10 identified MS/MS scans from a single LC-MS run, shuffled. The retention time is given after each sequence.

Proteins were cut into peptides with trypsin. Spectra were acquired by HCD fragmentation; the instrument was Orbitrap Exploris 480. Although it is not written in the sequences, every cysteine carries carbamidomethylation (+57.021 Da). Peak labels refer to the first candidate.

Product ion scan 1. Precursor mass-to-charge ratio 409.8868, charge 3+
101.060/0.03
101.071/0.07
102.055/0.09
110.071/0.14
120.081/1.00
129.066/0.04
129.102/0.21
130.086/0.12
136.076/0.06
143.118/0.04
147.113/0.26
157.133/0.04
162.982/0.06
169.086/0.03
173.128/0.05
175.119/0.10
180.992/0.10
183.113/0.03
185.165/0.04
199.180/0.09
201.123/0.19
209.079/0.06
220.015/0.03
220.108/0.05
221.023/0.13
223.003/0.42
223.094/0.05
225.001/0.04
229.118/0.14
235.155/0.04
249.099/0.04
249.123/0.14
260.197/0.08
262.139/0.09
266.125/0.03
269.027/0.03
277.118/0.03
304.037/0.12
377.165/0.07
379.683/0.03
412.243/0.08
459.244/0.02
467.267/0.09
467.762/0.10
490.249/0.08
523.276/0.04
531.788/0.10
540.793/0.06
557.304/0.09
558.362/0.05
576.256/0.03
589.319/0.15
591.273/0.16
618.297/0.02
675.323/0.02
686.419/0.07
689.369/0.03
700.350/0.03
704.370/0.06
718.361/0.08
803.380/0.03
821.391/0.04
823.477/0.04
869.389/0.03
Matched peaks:
  147.11 y1 +K
  260.20 y2 +I
  558.36 y5 +AQV
  686.42 y6 +Q
  823.48 y7 +H
  412.24 y7++
  540.79 y9++ +EQ
  277.12 b2 +FE
  869.39 b7
  129.10 y1-H2O
  130.09 y1-NH3
  467.76 y8-NH3++
  531.79 y9-H2O++
  249.12 a2
  101.07 Q immonium
  102.06 E immonium
  110.07 H immonium
  120.08 F immonium
Proposed sequence: FEQHQAQVIK (confidence 0.99)
RT: 14.8 min

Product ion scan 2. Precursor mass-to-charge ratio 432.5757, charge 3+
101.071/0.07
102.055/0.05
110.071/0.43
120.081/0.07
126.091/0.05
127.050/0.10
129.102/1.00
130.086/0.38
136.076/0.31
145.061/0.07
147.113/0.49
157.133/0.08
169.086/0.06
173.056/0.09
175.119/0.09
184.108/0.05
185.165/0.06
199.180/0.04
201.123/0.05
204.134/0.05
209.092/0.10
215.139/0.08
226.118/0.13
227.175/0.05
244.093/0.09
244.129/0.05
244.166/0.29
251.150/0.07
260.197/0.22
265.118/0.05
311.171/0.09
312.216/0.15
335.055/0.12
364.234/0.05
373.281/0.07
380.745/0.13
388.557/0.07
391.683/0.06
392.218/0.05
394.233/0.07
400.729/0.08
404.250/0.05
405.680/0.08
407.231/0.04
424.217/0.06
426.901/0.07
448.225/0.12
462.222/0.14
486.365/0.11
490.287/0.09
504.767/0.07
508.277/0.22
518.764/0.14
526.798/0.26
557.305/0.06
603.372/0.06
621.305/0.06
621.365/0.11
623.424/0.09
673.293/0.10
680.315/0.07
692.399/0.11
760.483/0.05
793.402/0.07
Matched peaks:
  147.11 y1 +K
  260.20 y2 +L
  373.28 y3 +L
  486.37 y4 +L
  623.42 y5 +H
  312.22 y5++
  760.48 y6 +H
  380.75 y6++
  526.80 y8++ +YE
  394.23 y9+++ +K
  244.13 b2 +DK
  673.29 b5 +YEH
  405.68 b6++ +H
  462.22 b7++ +L
  518.76 b8++ +L
  129.10 y1-H2O
  130.09 y1-NH3
  226.12 b2-H2O
  426.90 precursor-NH3+++
  199.18 int. LL-CO
  227.18 int. LL
  251.15 int. HL
  364.23 int. HLL
  102.06 E immonium
  110.07 H immonium
  136.08 Y immonium
Proposed sequence: DKYEHHLLLK (confidence 0.99)
RT: 19.8 min

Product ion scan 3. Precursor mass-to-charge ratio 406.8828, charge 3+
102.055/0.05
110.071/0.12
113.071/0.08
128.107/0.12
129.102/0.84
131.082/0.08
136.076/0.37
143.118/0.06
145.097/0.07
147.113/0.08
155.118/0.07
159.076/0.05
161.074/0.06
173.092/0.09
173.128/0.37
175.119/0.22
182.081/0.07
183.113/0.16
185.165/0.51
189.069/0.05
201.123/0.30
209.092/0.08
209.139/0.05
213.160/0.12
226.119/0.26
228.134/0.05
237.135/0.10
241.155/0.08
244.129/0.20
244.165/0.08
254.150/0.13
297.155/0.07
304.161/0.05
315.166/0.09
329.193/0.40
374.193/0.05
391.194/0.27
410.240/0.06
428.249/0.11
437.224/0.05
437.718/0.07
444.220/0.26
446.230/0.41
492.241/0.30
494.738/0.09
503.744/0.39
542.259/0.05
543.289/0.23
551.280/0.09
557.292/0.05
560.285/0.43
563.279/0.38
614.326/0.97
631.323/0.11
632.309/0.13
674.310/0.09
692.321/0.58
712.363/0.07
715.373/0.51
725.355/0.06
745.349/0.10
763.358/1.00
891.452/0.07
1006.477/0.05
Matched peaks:
  175.12 y1 +R
  304.16 y2 +E
  391.19 y3 +S
  492.24 y4 +T
  563.28 y5 +A
  692.32 y6 +E
  763.36 y7 +A
  891.45 y8 +K
  446.23 y8++
  1006.48 y9 +D
  503.74 y9++
  560.29 y10++ +L
  213.16 b2 +VL
  674.31 y6-H2O
  745.35 y7-H2O
  437.22 y8-H2O++
  437.72 y8-NH3++
  494.74 y9-H2O++
  551.28 y10-H2O++
  185.17 a2
  145.10 int. AT-CO
  173.09 int. AT
  244.13 int. DK
  315.17 int. DKA
  428.25 int. LDKA
  102.06 E immonium
Proposed sequence: VLDKAEATSER (confidence 0.99)
RT: 10.6 min

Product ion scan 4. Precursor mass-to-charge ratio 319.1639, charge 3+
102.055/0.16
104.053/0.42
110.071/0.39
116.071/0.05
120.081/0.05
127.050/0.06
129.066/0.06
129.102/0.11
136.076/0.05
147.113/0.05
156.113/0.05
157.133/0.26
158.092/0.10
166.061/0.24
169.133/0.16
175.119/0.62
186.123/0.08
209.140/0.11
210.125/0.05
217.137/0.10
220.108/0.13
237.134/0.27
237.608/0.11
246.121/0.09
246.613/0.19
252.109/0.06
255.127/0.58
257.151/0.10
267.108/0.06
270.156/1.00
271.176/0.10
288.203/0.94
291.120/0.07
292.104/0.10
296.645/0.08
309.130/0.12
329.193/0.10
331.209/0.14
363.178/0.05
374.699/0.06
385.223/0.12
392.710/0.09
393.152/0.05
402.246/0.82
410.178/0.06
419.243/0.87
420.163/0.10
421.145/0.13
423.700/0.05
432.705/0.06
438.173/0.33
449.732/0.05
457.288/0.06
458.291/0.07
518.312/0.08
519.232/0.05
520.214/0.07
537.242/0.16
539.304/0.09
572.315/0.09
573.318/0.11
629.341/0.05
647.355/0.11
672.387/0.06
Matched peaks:
  175.12 y1 +R
  288.20 y2 +I
  419.24 y3 +M
  210.13 y3++
  518.31 y4 +V
  647.36 y5 +E
  392.71 y6++ +H
  449.73 y7++ +N
  309.13 b3 +GNH
  438.17 b4 +E
  537.24 b5 +V
  158.09 y1-NH3
  271.18 y2-NH3
  629.34 y5-H2O
  291.12 b3-H2O
  292.10 b3-NH3
  420.16 b4-H2O
  421.15 b4-NH3
  519.23 b5-H2O
  520.21 b5-NH3
  410.18 a4
  252.11 int. NH
  267.11 int. HE
  102.06 E immonium
  104.05 M immonium
  110.07 H immonium
Proposed sequence: GNHEVMIR (confidence 0.99)
RT: 12.9 min

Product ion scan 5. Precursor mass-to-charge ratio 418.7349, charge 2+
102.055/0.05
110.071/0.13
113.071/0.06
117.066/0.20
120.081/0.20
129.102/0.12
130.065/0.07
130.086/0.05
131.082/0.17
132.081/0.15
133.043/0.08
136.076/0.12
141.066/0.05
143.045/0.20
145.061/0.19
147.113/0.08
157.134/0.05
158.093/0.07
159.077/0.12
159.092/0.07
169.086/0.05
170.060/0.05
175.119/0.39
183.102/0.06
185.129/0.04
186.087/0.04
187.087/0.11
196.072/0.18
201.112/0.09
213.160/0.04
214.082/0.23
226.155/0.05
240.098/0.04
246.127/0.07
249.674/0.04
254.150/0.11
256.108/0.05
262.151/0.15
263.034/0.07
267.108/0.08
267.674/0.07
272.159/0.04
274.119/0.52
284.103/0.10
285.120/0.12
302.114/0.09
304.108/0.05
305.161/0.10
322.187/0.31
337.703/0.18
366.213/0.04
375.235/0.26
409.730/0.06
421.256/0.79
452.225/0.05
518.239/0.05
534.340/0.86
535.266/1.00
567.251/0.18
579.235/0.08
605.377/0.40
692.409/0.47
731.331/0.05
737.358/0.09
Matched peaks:
  175.12 y1 +R
  322.19 y2 +F
  421.26 y3 +V
  534.34 y4 +L
  267.67 y4++
  605.38 y5 +A
  692.41 y6 +S
  145.06 b2 +GS
  158.09 y1-NH3
  305.16 y2-NH3
  337.70 y6-H2O++
  214.08 b3-H2O
  285.12 b4-H2O
  117.07 a2
  409.73 precursor-H2O++
  131.08 int. SA-CO
  141.07 int. SA-H2O
  157.13 int. AL-CO
  159.08 int. SA
  185.13 int. AL
  213.16 int. LV
  254.15 int. SAL-H2O
  272.16 int. SAL
  120.08 F immonium
Proposed sequence: GSSALVFR (confidence 0.99)
RT: 27.4 min

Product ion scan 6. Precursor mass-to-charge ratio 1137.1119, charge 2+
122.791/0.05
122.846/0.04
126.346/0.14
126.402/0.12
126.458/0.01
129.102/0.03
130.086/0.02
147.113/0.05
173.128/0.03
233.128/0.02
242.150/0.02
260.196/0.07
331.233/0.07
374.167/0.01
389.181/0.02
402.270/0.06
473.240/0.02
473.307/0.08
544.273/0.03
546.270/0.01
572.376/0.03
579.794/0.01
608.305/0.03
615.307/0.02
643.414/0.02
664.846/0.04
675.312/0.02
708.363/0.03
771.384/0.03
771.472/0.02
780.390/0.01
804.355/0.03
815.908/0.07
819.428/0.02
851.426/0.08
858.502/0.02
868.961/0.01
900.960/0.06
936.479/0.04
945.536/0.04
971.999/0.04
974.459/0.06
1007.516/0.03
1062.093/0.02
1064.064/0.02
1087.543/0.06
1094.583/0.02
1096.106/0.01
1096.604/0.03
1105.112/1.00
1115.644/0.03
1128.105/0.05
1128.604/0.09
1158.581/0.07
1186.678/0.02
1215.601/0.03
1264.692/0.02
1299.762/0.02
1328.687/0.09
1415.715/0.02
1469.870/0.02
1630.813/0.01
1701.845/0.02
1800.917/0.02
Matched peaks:
  147.11 y1 +K
  260.20 y2 +L
  331.23 y3 +A
  402.27 y4 +A
  473.31 y5 +A
  572.38 y6 +V
  643.41 y7 +A
  771.47 y9 +GA
  858.50 y10 +S
  945.54 y11 +S
  1115.64 y13 +GI
  1186.68 y14 +A
  1299.76 y15 +L
  1469.87 y17 +GI
  546.27 b4
  675.31 b5 +E
  804.36 b6 +E
  974.46 b8 +GI
  1087.54 b9 +L
  1158.58 b10 +A
  1215.60 b11 +G
  608.31 b11++
  1328.69 b12 +I
  664.85 b12++
  1415.72 b13 +S
  708.36 b13++
  780.39 b15++ +SG
  1630.81 b16 +A
  815.91 b16++
  1701.85 b17 +A
  851.43 b17++
  1800.92 b18 +V
  900.96 b18++
  936.48 b19++ +A
  972.00 b20++ +A
  1007.52 b21++ +A
  1064.06 b22++ +L
  129.10 y1-H2O
  130.09 y1-NH3
  1094.58 b10-CH4SO
  1264.69 b12-CH4SO
  771.38 b15-H2O++
  1105.11 precursor-CH4SO++
  1128.11 precursor-H2O++
  1128.60 precursor-NH3++
  242.15 int. LAG
Proposed sequence: RLM[Oxidation]EEEGILAGISSGAAVAAALK (confidence 0.99)
RT: 48.9 min

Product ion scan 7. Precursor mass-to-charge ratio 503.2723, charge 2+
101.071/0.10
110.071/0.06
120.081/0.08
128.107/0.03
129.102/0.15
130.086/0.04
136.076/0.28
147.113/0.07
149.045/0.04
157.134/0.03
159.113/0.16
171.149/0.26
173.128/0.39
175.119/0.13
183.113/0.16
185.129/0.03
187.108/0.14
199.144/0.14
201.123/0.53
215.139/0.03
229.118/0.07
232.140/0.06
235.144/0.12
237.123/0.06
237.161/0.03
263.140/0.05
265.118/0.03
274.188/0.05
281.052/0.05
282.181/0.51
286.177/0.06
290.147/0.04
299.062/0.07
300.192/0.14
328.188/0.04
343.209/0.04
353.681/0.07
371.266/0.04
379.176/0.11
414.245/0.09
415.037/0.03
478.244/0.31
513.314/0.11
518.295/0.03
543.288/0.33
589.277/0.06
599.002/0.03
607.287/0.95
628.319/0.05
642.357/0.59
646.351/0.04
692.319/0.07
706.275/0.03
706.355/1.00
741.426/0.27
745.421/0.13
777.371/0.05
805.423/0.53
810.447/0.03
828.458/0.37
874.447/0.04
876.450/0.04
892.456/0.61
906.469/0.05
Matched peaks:
  175.12 y1 +R
  232.14 y2 +G
  379.18 y3 +M[Oxidation]
  478.24 y4 +V
  607.29 y5 +E
  706.36 y6 +V
  353.68 y6++
  805.42 y7 +V
  892.46 y8 +S
  201.12 b2 +IS
  300.19 b3 +V
  414.25 y4-CH4SO
  543.29 y5-CH4SO
  589.28 y5-H2O
  642.36 y6-CH4SO
  741.43 y7-CH4SO
  828.46 y8-CH4SO
  874.45 y8-H2O
  183.11 b2-H2O
  282.18 b3-H2O
  173.13 a2
  159.11 int. SV-CO
  171.15 int. VV-CO
  187.11 int. SV
  199.14 int. VV
  229.12 int. VE
  286.18 int. SVV
  328.19 int. VVE
Proposed sequence: ISVVEVM[Oxidation]GR (confidence 0.99)
RT: 26.2 min

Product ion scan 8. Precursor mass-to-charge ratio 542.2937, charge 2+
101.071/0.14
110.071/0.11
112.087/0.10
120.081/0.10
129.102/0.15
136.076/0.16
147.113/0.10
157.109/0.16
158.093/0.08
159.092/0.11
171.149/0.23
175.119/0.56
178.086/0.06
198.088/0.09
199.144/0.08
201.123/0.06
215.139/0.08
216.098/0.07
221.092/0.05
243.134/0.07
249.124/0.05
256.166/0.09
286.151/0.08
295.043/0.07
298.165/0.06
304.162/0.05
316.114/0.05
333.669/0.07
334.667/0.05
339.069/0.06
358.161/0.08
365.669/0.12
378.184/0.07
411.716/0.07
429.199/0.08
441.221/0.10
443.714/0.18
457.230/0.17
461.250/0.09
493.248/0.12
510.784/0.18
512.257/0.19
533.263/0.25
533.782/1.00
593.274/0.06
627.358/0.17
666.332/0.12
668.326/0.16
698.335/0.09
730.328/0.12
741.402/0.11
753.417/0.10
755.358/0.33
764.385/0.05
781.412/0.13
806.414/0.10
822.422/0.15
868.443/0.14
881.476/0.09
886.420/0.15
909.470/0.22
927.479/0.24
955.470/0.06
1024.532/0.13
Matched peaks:
  175.12 y1 +R
  627.36 y5
  741.40 y6 +N
  927.48 y7 +W
  457.23 b3 +RWN
  668.33 b5 +PN
  334.67 b5++
  781.41 b6 +I
  909.47 b7 +Q
  157.11 y1-H2O
  158.09 y1-NH3
  286.15 y2-NH3
  764.39 b6-NH3
  753.42 a6
  881.48 a7
  533.78 precursor-NH3++
  101.07 Q immonium
  112.09 R-NH3 immonium
  159.09 W immonium
Proposed sequence: RWNPNIQR (confidence 0.99)
RT: 19.2 min

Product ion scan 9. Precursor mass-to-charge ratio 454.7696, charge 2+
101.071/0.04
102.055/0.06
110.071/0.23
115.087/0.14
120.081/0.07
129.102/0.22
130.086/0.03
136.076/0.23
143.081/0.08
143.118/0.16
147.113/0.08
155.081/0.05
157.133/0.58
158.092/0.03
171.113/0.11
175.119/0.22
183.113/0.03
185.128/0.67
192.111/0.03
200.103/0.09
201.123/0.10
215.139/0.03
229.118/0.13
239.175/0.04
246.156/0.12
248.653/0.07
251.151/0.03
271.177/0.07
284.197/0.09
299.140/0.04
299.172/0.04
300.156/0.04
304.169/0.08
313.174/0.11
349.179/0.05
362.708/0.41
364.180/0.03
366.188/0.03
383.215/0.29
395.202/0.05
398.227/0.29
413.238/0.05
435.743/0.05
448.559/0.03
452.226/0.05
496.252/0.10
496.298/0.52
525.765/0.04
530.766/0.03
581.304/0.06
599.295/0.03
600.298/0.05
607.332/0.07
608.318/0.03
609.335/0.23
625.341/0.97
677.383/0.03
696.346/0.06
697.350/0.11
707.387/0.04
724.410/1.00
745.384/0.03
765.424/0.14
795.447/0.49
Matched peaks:
  175.12 y1 +R
  246.16 y2 +A
  383.22 y3 +H
  496.30 y4 +L
  248.65 y4++
  625.34 y5 +E
  313.17 y5++
  724.41 y6 +V
  362.71 y6++
  795.45 y7 +A
  398.23 y7++
  185.13 b2 +LA
  284.20 b3 +V
  413.24 b4 +E
  158.09 y1-NH3
  366.19 y3-NH3
  607.33 y5-H2O
  608.32 y5-NH3
  304.17 y5-H2O++
  707.39 y6-NH3
  157.13 a2
  143.12 int. AV-CO
  171.11 int. AV
  201.12 int. VE-CO
  229.12 int. VE
  251.15 int. LH
  300.16 int. AVE
  102.06 E immonium
  110.07 H immonium
Proposed sequence: LAVELHAR (confidence 0.99)
RT: 21.7 min

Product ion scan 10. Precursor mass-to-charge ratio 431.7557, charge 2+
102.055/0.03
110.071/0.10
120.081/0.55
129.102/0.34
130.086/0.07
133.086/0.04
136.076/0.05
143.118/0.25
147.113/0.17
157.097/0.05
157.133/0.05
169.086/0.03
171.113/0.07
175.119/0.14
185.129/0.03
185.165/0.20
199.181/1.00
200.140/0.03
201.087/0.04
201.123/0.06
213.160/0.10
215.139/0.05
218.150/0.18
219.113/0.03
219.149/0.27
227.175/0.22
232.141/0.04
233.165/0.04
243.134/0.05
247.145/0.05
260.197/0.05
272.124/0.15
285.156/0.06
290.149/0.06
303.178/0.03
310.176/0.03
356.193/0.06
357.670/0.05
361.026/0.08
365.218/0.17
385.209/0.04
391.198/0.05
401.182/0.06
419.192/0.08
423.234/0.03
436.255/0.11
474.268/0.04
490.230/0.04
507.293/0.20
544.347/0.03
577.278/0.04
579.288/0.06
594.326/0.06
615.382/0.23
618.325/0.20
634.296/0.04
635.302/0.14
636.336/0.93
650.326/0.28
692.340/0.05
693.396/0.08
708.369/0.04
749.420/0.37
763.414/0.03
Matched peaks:
  147.11 y1 +K
  218.15 y2 +A
  365.22 y3 +F
  436.26 y4 +A
  507.29 y5 +A
  636.34 y6 +E
  749.42 y7 +I
  227.18 b2 +II
  129.10 y1-H2O
  130.09 y1-NH3
  200.14 y2-H2O
  201.12 y2-NH3
  618.33 y6-H2O
  199.18 a2
  201.09 int. EA
  215.14 int. IE-CO
  219.11 int. AF
  243.13 int. IE
  272.12 int. EAA
  290.15 int. AAF
  385.21 int. IEAA
  419.19 int. EAAF
  102.06 E immonium
  120.08 F immonium
Proposed sequence: IIEAAFAK (confidence 0.99)
RT: 27.9 min